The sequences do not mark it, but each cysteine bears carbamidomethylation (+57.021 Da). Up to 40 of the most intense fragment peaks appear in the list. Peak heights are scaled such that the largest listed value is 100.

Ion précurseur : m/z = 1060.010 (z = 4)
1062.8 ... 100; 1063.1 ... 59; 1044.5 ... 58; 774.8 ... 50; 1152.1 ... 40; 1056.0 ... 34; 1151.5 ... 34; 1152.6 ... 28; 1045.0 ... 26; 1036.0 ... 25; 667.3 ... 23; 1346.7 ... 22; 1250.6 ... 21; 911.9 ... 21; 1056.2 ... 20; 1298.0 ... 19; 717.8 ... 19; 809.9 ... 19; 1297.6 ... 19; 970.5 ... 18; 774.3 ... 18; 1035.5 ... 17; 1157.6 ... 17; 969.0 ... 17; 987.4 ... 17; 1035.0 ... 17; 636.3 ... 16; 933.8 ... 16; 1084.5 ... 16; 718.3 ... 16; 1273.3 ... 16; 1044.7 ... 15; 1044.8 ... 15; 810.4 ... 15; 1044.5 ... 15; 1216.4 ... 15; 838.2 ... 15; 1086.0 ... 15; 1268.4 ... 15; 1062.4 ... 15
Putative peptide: TTM(+15.99)AALYTHHQYIAGFIMTGAFAHGAIFFIRDFDEEK
Reliability: 0.90
Modifications: oxidation on M3 | Theoretical neutral mass: 4236.0237 Da | Bond coverage: 10 of 36 | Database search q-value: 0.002 | Protein: Photosystem I P700 chlorophyll a apoprotein A2 (psaB, P19431) | Location: 366-402 | Neutral mass: 4236.011 Da
Fragment matches:
636.3 → b(11)²⁺
667.3 → y(5)
774.8 → b(13)²⁺
809.9 → b(14)²⁺
911.9 → b(16)²⁺
1036.0 → y(18)²⁺
1062.8 → b(29)³⁺
1084.5 → b(19)²⁺
1086.0 → y(19)²⁺
1152.1 → y(20)²⁺
1157.6 → y(30)³⁺

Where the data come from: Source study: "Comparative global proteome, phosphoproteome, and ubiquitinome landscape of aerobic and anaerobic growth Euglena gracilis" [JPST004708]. The analysed material came from Euglena gracilis. Sample details: strain: NIES-48; material: cells; treatment: aerobic; medium: nitrogen-free modified Cramer-Myers medium pH 3.5; extract: K-epsilon-GG ubiquitin remnant peptide enrichment; method: timsTOF HT, 60 min gradient, DDA. Cleaved with trypsin. Fragment masses are of low resolution, good to about 0.5 m/z.